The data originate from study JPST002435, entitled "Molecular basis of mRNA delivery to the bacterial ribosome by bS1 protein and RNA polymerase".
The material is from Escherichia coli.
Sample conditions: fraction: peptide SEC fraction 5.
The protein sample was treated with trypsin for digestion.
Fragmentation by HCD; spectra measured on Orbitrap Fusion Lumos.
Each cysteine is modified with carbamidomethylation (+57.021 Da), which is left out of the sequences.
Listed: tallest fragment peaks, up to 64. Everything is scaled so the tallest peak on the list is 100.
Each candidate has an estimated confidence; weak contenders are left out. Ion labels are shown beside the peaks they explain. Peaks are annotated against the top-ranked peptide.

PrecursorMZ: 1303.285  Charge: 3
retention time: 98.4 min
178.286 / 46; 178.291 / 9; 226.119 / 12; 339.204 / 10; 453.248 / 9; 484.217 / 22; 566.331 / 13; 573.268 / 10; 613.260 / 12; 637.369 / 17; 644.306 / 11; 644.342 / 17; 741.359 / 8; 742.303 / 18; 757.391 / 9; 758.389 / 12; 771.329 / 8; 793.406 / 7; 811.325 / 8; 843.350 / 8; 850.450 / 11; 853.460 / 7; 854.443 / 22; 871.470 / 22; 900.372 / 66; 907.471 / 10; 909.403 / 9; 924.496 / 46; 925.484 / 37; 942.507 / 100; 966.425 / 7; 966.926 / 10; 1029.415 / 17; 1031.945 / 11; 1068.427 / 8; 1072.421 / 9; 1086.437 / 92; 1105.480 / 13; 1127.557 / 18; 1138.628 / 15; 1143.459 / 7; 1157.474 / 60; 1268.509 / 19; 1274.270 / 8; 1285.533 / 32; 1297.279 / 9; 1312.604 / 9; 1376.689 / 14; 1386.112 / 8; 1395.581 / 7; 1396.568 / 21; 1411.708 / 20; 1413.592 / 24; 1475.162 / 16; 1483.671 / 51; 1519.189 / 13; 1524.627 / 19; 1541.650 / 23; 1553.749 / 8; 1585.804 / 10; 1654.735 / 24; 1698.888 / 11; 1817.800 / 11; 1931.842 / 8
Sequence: no confident match
Measured neutral mass: 3906.833 Da